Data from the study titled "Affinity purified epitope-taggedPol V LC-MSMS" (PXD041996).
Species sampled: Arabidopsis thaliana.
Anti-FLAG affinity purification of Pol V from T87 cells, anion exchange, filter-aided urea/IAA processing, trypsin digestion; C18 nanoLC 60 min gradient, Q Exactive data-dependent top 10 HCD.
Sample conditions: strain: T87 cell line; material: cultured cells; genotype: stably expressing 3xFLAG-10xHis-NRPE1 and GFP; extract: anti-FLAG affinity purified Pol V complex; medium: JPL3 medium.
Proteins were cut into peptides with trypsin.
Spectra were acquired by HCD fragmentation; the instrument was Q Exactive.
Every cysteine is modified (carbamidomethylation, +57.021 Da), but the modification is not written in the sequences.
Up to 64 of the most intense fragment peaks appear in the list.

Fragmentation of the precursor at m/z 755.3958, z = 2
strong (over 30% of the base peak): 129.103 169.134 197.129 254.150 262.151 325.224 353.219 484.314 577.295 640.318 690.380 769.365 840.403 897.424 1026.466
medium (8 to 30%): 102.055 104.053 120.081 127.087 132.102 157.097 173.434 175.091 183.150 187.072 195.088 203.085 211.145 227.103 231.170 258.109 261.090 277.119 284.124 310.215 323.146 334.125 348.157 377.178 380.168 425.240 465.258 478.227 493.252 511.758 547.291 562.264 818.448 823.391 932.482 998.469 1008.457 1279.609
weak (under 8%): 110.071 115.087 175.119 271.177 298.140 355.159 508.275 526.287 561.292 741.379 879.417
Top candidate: GHQGLFEAGEPVGVL [0.90]
Modifications: none
Elemental formula: C68H104N18O21
Calculated monoisotopic mass: 1508.7623 Da
Bond coverage: 12 of 14
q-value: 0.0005
Termini: one end was not made by the enzyme
Fragment matches: 1026.466 -> b10 | 254.150 -> internal PVG | 484.314 -> y5 | 769.365 -> b7 | 840.403 -> b8 | 353.219 -> internal PVGV | 640.318 -> b6 | 897.424 -> b9 | 493.252 -> b5 | 120.081 -> imm F | 195.088 -> b2 | 231.170 -> y2 | 323.146 -> b3 | 284.124 -> internal GEP | 102.055 -> imm E | 132.102 -> y1 | 998.469 -> a10 | 562.264 -> b11++ | 380.168 -> b4 | 465.258 -> a5 | 258.109 -> internal EAG | 1008.457 -> b10-H2O | 1279.609 -> b13 | 348.157 -> internal FEA | 879.417 -> b9-H2O | 110.071 -> imm H